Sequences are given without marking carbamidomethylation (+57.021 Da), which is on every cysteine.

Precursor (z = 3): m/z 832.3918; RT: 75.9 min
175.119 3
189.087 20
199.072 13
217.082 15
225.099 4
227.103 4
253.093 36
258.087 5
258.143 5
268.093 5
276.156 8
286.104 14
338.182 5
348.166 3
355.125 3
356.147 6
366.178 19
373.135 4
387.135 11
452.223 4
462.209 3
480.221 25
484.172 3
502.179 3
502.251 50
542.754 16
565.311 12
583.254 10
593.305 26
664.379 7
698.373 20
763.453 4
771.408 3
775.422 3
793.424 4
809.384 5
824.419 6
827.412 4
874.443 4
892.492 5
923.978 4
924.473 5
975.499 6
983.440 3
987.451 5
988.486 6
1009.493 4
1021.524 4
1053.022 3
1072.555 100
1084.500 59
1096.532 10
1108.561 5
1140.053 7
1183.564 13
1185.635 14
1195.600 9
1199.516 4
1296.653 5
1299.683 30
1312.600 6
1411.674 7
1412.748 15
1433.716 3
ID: DTSSEEVNLSHIVPCEPVPEEK [near certain]
Molecular formula: C105H167N27O41S
Share of listed intensity explained: 49%
Bonds covered: 15 of 21
From protein: Spartin (SPART, Q8N0X7)
Position in protein: 391-412
Organism: Homo sapiens
Neutral mass: 2494.154 Da
Residues the ladder does not order: D1-T2, N8-S10, P17-V18, P19-E20, E21-K22
Interpreted peaks:
175.119 3 ?
189.087 20 a2
199.072 13 b2-H2O
217.082 15 b2
225.099 4 internal-SH
227.103 4 internal-EP
253.093 36 ?
258.087 5 ?
258.143 5 y2-H2O
268.093 5 ?
276.156 8 y2
286.104 14 b3-H2O
338.182 5 internal-LSH
348.166 3 ?
355.125 3 ?
356.147 6 internal-PEE
366.178 19 ?
373.135 4 b4-H2O
387.135 11 internal-PCE
452.223 4 internal-NLSH
462.209 3 ?
480.221 25 ?
484.172 3 ?
502.179 3 b5-H2O
502.251 50 y4
542.754 16 y9²⁺
565.311 12 ?
583.254 10 internal-PCEPV
593.305 26 ?
664.379 7 ?
698.373 20 y6
763.453 4 ?
771.408 3 ?
775.422 3 ?
793.424 4 ?
809.384 5 ?
824.419 6 ?
827.412 4 y7
874.443 4 y15²⁺
892.492 5 ?
923.978 4 y16²⁺
924.473 5 y16²⁺ M+1
975.499 6 ?
983.440 3 ?
987.451 5 y8
988.486 6 y17²⁺
1009.493 4 ?
1021.524 4 ?
1053.022 3 y18²⁺
1072.555 100 ?
1084.500 59 y9
1096.532 10 y19²⁺
1108.561 5 ?
1140.053 7 y20²⁺
1183.564 13 y10
1185.635 14 ?
1195.600 9 ?
1199.516 4 b11
1296.653 5 y11
1299.683 30 ?
1312.600 6 b12
1411.674 7 b13
1412.748 15 ?
1433.716 3 y12

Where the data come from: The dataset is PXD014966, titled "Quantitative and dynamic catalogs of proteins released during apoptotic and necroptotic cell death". Source organism: Homo sapiens. The study maps proteins released by human myeloid cells undergoing TNF-induced apoptosis or necroptosis using label-free proteomics in time-course experiments. These runs are total proteomes of cells treated with vehicle, a caspase inhibitor, or TNF plus a SMAC mimetic for 1 to 7 hours. The sample: time: 7 h; method: label-free. The enzyme used for digestion was trypsin. Fragmentation | HCD.